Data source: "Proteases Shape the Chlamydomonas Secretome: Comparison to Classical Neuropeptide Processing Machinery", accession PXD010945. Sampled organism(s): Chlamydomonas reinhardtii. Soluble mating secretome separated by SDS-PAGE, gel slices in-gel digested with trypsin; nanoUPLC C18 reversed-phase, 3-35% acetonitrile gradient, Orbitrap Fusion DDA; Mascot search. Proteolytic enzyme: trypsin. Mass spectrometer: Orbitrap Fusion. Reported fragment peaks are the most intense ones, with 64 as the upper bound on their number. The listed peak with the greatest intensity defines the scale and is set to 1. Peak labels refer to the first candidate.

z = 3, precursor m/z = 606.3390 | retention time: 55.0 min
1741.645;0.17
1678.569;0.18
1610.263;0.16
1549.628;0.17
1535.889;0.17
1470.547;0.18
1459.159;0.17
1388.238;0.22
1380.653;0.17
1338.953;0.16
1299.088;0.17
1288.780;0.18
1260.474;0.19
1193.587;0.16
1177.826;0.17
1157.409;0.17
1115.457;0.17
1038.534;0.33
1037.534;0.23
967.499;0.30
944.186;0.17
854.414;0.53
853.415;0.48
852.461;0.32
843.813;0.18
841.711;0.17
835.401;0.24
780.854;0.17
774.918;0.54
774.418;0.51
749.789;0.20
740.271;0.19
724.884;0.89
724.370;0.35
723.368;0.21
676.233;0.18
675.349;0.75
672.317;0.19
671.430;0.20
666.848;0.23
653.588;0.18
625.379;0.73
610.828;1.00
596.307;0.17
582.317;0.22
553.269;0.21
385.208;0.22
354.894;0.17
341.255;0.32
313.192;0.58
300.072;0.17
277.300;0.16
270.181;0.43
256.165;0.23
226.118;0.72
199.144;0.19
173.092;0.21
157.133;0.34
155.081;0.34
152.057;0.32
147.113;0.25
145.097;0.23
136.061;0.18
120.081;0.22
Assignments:
147.113  y1
226.118  int(GPA)
256.165  int(GVV)
270.181  b3
313.192  y6 2+
385.208  int(VVEG)
582.317  y14 2+
610.828  y15 2+
625.379  y6
675.349  y16 2+
724.884  y17 2+
774.418  y18 2+
774.918  y18 2+ 13C
852.461  y20 2+
Peptide: IGVVVEGPAGGAGGAPGARPK - highly likely
Chemical formula: C79H133N25O24
Matched intensity: 40%
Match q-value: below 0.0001
Protein: Phospholipase A-2-activating protein (CHLRE_09g389912v5, A0A2K3DE20)
Residues the ladder does not order: G2-V3, P8-A15, P16-P20